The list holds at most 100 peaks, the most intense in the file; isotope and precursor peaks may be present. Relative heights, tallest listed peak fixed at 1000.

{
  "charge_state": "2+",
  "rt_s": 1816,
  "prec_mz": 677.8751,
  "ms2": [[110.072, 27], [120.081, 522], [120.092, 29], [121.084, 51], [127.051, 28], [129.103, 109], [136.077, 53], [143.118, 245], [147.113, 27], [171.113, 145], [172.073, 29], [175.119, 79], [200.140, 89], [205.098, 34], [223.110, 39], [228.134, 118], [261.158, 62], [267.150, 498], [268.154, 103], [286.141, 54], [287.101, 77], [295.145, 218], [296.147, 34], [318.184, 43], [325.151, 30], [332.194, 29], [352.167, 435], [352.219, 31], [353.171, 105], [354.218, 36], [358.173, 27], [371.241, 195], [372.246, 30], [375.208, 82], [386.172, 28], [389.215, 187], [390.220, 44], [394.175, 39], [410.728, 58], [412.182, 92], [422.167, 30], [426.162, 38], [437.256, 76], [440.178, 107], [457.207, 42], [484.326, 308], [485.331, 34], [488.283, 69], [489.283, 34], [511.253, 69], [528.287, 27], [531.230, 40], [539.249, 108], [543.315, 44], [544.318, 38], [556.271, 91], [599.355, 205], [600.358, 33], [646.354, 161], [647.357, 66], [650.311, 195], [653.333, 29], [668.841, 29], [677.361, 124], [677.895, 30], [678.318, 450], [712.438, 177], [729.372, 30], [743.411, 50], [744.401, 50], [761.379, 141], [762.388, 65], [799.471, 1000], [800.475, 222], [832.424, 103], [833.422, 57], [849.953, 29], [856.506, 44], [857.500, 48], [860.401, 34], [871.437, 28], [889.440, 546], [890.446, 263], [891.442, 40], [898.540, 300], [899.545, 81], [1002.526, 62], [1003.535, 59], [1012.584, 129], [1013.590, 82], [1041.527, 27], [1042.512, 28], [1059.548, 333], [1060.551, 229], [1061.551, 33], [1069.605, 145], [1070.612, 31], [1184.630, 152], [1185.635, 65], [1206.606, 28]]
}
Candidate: GLDGNVSIDLPVR (99%)
Modifications: none; Formula: C58H99N17O20; Calculated monoisotopic mass: 1353.7252 Da; Mass error: +7.7 ppm; Share of listed intensity explained: 38%; Cleavages seen: 10 of 12; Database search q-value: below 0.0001; From protein: DUF748 domain-containing protein (DVU_0961, Q72DG8); Protein positions: 1118-1130; Species: Nitratidesulfovibrio vulgaris; Stretches of unproven order: G1-L2, P11-V12
Marked peaks:
* 799.47 = y7
* 484.33 = y4
* 898.54 = y8
* 143.12 = a2
* 800.48 = y7+i
* 599.36 = y5
* 371.24 = y3
* 712.44 = y6
* 1184.63 = y11
* 1069.61 = y10
* 171.11 = b2
* 1012.58 = y9
* 539.25 = b6-17
* 440.18 = b5-17
* 556.27 = b6
* 1013.59 = y9+i
* 899.55 = y8+i
* 175.12 = y1
* 287.10 = int(DGN)
* 1185.64 = y11+i
* 286.14 = b3
* 457.21 = b5
* 354.22 = y3-17
* 485.33 = y4+i
* 600.36 = y5+i
* 1070.61 = y10+i
* 325.15 = b4-18
* 372.25 = y3+i
* 386.17 = int(DGNV)
* 358.17 = int(GNVS)
Likely interfering peptide: FFGLGADGTVGANK (2+, m/z 677.35): y1 147.11, y2 261.16, b2 295.15, y3 332.19, b3 352.17, y4 389.22, y5 488.28, y7 646.35, y8 761.38, y9 832.42, y10 889.44, y11 1002.53, y12 1059.55

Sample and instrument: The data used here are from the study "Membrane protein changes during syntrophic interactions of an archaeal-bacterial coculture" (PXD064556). The study covers Nitratidesulfovibrio vulgaris str. Hildenborough and Methanococcus maripaludis S2. Sample details: material: whole cells; medium: CCMA medium, anaerobic, 37 °C; time: stationary phase. The digestion used trypsin. Recorded with HCD fragmentation (instrument: Orbitrap Exploris 480).